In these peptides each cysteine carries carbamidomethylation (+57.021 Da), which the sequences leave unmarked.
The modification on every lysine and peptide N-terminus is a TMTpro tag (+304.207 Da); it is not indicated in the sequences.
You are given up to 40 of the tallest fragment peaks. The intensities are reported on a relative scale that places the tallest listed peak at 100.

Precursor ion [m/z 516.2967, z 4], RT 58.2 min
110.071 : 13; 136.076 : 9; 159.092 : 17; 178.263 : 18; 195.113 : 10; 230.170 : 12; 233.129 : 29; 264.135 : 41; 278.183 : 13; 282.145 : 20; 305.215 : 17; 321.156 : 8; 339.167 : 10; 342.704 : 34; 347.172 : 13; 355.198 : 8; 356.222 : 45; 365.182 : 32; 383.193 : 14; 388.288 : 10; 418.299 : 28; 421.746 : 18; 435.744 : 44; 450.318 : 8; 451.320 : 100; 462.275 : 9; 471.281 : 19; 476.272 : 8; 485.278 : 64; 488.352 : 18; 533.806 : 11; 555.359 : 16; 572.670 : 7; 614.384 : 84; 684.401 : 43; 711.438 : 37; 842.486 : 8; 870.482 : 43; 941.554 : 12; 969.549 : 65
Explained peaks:
110.071: Imm-H
136.076: Imm-Y
159.092: Imm-W
195.113: int(PP)
264.135: int(PPS-H2O)
278.183: b2++
282.145: int(PPS)
305.215: tag ion
342.704: b3++
356.222: y3++
383.193: int(PPST)
418.299: b1
435.744: b4++
451.320: y1
476.272: b5-H2O++
485.278: b5++
533.806: b6++
555.359: b2
614.384: y2
684.401: b3
711.438: y3
842.486: a4
870.482: b4
941.554: a5
969.549: b5
Putative peptide: IHEWVPPSTPYK
Confidence: confident
Matched intensity: 78% | Backbone bonds with an ion: 9 of 11 | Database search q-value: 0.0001 | Protein: NADH dehydrogenase [ubiquinone] 1 alpha subcomplex subunit 12 (Ndufa12, Q7TMF3) | Location: 134-145 | Precursor neutral mass: 2061.158 Da

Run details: Source species: Mus musculus. Recorded for this sample: material: heart. The protease used was trypsin. Spectra were acquired by HCD fragmentation; the instrument was Orbitrap Fusion Lumos.